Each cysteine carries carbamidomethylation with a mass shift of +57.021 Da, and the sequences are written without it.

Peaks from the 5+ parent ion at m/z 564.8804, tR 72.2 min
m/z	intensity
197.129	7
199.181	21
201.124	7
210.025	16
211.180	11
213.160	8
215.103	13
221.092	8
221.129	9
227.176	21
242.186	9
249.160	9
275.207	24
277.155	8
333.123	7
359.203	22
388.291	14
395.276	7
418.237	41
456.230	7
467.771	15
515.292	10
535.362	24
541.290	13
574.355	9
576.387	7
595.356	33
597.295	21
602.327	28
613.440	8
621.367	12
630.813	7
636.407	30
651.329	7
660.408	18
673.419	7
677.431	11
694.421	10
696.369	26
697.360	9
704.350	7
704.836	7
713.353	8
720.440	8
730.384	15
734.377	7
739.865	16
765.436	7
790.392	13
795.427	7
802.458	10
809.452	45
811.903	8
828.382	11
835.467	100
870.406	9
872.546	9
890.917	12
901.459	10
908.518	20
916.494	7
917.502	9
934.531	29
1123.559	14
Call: [Delta:H(2)C(2)]-LVRPEVDVM[Oxidation]CTAFHDNEETFLKK [0.75] or anything else [0.25]
Measured neutral mass: 2819.366 Da
Marked peaks:
- y(2)+, 275.207
- y(3)+, 388.291
- y(4)+, 535.362
- y(5)+, 636.407
- y(9)+, 1123.559
- y(10)++, 630.813
- y(11)++, 704.350
- y(12)++, 739.865
- y(13)++, 790.392
- y(14)++, 870.406
- b(3)+, 395.276
- b(5)+, 621.367
- b(6)+, 720.440
- b(7)+, 835.467
- b(7)++, 418.237
- b(8)+, 934.531
- b(8)++, 467.771
- b(9)++, 541.290
- b(8)-NH3+, 917.502
- a(2)+, 211.180
- internal-VD, 215.103
- internal-LK, 242.186
- internal-CTA, 333.123

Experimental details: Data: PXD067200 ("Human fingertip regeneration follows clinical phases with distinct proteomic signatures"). The sample was prepared from Homo sapiens. Sample conditions: material: wound fluid; clinical group: fingertip amputation wound; treatment: silicone finger cap. Cleaved with trypsin. Spectra from Q Exactive HF.